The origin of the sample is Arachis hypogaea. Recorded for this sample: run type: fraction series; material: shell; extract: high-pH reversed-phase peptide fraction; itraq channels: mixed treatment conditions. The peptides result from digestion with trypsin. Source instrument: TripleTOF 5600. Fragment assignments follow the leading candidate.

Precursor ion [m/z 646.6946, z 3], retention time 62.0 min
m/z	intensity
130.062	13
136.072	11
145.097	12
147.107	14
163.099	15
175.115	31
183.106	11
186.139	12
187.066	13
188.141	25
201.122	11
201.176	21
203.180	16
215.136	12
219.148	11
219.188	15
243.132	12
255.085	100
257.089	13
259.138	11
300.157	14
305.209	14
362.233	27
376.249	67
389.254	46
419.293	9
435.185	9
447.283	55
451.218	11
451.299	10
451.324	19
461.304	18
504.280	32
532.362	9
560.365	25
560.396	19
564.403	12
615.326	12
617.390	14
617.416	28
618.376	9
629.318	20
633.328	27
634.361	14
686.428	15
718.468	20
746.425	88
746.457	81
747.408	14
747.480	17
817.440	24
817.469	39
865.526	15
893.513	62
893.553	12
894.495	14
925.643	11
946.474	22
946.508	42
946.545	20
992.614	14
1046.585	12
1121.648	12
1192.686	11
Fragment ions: 259.138 (y2-NH3) | 300.157 (internal-LGE) | 376.249 (b1) | 389.254 (y3) | 419.293 (a2) | 447.283 (b2) | 504.280 (y4) | 560.365 (b3) | 617.390 (b4) | 633.328 (y5) | 746.425 (b5) | 817.440 (y7) | 893.513 (b6) | 946.474 (y8)
Proposed sequence: [iTRAQ8plex]-AALGEFVEAIEDLTR
Confidence: near certain, 99%
Formula: C79[13C]7H140N21[15N]O28; Precursor error: +10.7 ppm; Matched intensity: 34%; Species: Arachis hypogaea; Stretches of unproven order: A9-I10, L13-R15